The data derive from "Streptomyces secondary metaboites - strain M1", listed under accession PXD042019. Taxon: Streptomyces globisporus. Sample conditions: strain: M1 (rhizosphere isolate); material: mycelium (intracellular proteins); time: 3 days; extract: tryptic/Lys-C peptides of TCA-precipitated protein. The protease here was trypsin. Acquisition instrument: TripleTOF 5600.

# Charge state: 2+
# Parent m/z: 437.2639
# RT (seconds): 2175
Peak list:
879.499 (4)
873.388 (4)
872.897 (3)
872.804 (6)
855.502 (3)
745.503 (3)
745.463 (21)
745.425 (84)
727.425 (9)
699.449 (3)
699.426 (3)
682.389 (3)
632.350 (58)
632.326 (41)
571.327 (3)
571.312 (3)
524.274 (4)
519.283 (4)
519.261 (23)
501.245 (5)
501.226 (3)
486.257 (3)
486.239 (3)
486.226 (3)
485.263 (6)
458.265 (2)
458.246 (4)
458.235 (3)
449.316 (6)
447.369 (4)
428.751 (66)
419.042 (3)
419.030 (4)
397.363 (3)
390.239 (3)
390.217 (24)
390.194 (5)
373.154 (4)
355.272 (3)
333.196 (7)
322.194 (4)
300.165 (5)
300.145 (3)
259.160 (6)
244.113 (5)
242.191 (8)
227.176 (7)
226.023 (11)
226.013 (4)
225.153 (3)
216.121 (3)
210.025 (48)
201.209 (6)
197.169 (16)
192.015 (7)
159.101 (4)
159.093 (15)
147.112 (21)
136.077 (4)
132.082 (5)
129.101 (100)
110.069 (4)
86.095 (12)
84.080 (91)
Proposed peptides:
1) KLLEGWK 0.99
Modifications: none; Elemental formula: C42H68N10O10; Monoisotopic mass: 872.5120 Da; Matched intensity: 41%; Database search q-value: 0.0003; Neutral mass: 872.513 Da; Order not shown by the fragments: none
Interpreted peaks: 147.11 y1, 333.20 y2, 390.22 y3, 519.26 y4, 632.35 y5, 745.43 y6, 242.19 b2, 355.27 b3, 727.43 b6, 501.25 y4-H2O, 699.43 a6, 428.75 parent-NH3²⁺, 373.15 internal EGW, 486.24 internal LEGW, 86.10 immonium L/I, 159.09 immonium W